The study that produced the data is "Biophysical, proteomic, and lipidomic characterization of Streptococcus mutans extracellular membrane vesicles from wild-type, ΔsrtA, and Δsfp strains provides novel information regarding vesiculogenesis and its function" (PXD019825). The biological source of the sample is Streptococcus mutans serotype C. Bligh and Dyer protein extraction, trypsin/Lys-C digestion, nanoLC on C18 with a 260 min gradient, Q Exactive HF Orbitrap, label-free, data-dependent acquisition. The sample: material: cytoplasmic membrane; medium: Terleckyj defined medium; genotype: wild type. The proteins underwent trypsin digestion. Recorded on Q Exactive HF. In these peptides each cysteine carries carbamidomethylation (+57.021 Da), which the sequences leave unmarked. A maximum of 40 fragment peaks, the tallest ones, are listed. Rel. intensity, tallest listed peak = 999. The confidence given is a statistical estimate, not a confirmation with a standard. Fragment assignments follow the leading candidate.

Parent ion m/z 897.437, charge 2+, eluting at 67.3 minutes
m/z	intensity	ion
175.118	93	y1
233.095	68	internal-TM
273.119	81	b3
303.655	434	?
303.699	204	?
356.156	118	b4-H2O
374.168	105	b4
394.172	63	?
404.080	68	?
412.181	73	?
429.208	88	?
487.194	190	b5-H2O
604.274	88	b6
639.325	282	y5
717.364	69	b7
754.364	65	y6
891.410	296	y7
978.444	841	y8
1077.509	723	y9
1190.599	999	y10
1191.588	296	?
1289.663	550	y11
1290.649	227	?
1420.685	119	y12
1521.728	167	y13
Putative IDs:
1. SGQTMVLVSHDMSFVR (high, 99%)
Modified residues: none | Calculated monoisotopic mass: 1792.8600 Da | Explained intensity: 77% | Backbone bonds with an ion: 10 of 15 | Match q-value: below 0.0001 | From protein: Amino acid ABC transporter ATP-binding protein (IGS65_005605, A0AAX1K045) | Residues: 188-203 | Taxon: Streptococcus mutans